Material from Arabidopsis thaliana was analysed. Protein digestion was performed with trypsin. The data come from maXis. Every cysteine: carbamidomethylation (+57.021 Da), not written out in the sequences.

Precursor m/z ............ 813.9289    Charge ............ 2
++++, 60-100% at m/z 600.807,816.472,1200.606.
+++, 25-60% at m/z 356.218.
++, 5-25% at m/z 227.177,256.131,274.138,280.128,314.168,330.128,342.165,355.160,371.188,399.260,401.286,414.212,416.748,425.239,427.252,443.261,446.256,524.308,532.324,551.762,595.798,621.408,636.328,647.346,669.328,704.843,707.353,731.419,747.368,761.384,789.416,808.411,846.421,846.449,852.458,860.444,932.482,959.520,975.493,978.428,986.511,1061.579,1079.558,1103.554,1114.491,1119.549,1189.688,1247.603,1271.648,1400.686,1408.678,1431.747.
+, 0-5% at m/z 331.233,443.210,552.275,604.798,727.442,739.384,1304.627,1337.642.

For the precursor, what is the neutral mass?
By the relation M = (m/z − 1.00728) × 2, M is 1625.843 Da.

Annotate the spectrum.
ion	m/z
y3 +IIR	401.286
y4 +M	532.324
y6 +AQ	731.419
y7 +D	846.449
y8 +E	975.493
y9 +Q	1103.554
y9²⁺	552.275
y10 +P	1200.606
y10²⁺	600.807
y11 +A	1271.648
y11²⁺	636.328
y12 +E	1400.686
b2 +LL	227.177
b3 +E	356.218
b4 +A	427.252
b5 +P	524.308
a4	399.260
int. PQE	355.160

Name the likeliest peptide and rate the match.
LLEAPQEDAQMIIR (confident)

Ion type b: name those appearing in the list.
b2, b3, b4 and b5.

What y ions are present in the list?
y3, y4, y6, y7, y8, y9, y10, y11 and y12.

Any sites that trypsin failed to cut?
None present.